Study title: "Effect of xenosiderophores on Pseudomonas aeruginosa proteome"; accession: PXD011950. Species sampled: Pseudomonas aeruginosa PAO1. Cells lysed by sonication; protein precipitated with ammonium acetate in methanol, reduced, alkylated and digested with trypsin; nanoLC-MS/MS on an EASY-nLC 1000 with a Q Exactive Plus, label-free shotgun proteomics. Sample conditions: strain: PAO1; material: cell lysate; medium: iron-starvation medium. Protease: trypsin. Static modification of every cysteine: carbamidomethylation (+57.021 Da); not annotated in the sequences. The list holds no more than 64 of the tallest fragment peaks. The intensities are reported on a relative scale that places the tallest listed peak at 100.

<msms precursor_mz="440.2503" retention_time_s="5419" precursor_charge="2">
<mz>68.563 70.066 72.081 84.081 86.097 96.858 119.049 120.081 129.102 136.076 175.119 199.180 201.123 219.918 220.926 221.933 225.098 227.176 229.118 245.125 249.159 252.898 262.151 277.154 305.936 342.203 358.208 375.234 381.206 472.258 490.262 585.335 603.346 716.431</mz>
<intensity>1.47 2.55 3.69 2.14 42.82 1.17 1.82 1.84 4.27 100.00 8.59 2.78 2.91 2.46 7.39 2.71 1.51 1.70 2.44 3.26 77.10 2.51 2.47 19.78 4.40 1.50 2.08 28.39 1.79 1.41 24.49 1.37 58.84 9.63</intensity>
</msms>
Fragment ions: 175.119: y1, 262.151: y2, 375.234: y3, 490.262: y4, 603.346: y5, 716.431: y6, 277.154: b2, 245.125: y2-NH3, 358.208: y3-NH3, 585.335: y5-H2O, 249.159: a2, 199.180: internal-LL-CO, 201.123: internal-LS, 227.176: internal-LL, 229.118: internal-LD, 342.203: internal-LLD, 86.097: immonium L/I, 136.076: immonium Y
Proposed sequence: YLLDLSR - 99%
Mods: none | Calculated monoisotopic mass: 878.4862 Da | Mass error: -0.1 ppm | Bonds covered: 6 of 6 | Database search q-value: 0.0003 | Protein match: Ornithine carbamoyltransferase, catabolic (arcB, P08308) | Position in protein: 23-29 | Protein's organism: Pseudomonas aeruginosa